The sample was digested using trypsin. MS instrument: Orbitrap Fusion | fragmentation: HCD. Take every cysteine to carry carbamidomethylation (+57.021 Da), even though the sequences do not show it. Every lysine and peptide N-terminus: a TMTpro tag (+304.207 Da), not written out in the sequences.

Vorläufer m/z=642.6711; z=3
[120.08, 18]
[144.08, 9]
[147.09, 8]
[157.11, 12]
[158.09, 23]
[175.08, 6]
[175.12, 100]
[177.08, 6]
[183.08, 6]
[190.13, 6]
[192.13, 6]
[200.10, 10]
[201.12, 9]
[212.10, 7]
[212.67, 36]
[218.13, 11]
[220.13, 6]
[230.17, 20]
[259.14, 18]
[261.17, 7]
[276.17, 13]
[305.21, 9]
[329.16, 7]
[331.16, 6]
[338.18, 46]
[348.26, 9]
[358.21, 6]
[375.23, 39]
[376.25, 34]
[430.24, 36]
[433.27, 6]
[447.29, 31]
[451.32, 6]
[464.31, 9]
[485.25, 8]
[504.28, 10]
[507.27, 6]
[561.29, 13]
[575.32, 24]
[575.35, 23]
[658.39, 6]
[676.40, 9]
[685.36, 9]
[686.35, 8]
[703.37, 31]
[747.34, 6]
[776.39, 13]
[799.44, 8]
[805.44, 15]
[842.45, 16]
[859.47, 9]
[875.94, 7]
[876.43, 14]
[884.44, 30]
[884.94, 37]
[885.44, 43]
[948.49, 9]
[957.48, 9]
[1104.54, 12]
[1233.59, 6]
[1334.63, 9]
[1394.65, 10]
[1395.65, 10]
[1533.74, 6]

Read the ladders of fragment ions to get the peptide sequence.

In neutral form, the 3+ precursor at m/z 642.6711 has a mass of 1924.991 Da.

Here is the y series, read from the C-terminus and starting from water plus a proton (19.018):
y1 175.12: +156.10 = R
y2 276.17: +101.05 = T
y3 375.23: +99.06 = V
y4 504.28: +129.05 = E
y5 575.32: +71.04 = A
y6 703.37: +128.05 = Q
y7 859.47: +156.10 = R
The gap from the last y ion to the whole peptide (MH+) is 1066.53, which corresponds to a stretch of undetermined residues

Starting from a proton (1.007), the b series reads from the N-terminus:
b1 376.25: +375.24 = A with the terminal +304.21
b2 447.29: +71.04 = A
b3 575.35: +128.06 = Q
b4 676.40: +101.05 = T
b5 805.44: +129.04 = E

From b 805.44, y 859.47 and the neutral mass: 262.10 = possibly D + F, or M + M (order not shown)

Combined: AAQTE[262.10 Da]RQAEVTR. These steps give only the mass of each gap.

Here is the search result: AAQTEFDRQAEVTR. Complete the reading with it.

FD accounts for the 262.10 gap (calc. 262.095).
The whole peptide comes to 1924.993 Da, against 1924.991 measured.

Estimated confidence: almost certain
Annotation:
  120.08 imm. F
  157.11 y1-18
  158.09 y1-17
  175.12 y1
  200.10 int. AQ
  201.12 int. VT
  259.14 y2-17
  276.17 y2
  305.21 tag ion
  348.26 a1
  358.21 y3-17
  375.23 y3
  376.25 b1
  430.24 y7(2+)
  447.29 b2
  485.25 int. RQAE
  504.28 y4
  561.29 y9(2+)
  575.32 y5
  575.35 b3
  658.39 b4-18
  676.40 b4
  685.36 y6-18
  686.35 y6-17
  703.37 y6
  776.39 b11(2+)
  805.44 b5
  842.45 y7-17
  859.47 y7
  957.48 y8-17
  1104.54 y9-17
  1233.59 y10-17
  1334.63 y11-17